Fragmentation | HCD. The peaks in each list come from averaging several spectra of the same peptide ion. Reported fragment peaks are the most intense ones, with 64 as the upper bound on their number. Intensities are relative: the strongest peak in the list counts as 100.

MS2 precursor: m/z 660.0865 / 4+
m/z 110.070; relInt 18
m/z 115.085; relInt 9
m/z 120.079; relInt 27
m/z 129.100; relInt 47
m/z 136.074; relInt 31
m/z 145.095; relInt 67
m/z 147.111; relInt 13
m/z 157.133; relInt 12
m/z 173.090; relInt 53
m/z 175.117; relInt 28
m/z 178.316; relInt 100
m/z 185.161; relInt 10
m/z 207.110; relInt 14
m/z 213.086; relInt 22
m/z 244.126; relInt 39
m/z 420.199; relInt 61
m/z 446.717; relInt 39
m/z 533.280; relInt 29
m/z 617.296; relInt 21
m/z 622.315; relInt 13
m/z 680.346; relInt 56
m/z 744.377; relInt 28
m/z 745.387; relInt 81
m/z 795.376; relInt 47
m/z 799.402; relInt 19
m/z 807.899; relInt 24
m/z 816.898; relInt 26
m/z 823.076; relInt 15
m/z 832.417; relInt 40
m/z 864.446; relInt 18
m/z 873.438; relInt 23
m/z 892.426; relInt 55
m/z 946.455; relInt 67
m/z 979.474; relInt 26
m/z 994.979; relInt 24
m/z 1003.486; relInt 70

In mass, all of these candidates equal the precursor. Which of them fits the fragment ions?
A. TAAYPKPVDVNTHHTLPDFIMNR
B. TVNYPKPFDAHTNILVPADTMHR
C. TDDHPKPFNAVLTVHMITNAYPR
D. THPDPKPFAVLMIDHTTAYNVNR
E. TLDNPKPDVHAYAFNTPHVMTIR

A, namely TAAYPKPVDVNTHHTLPDFIMNR. The counts of b and y ions that match are 15 for A, 1 for B, 1 for C, 2 for D and 1 for E.

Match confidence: 0.99
Peak annotations: 175.117 [y1] | 420.199 [y3] | 533.280 [y4] | 680.346 [y5] | 795.376 [y6] | 892.426 [y7] | 446.717 [y7²⁺] | 622.315 [y10²⁺] | 1003.486 [y17²⁺] | 744.377 [y19³⁺] | 173.090 [b2] | 244.126 [b3] | 816.898 [b15²⁺] | 873.438 [b16²⁺] | 979.474 [b18²⁺] | 946.455 [y16-NH3²⁺] | 994.979 [y17-NH3²⁺] | 807.899 [b15-H2O²⁺] | 864.446 [b16-H2O²⁺] | 145.095 [a2] | 213.086 [internal PD] | 110.070 [immonium H] | 120.079 [immonium F] | 136.074 [immonium Y]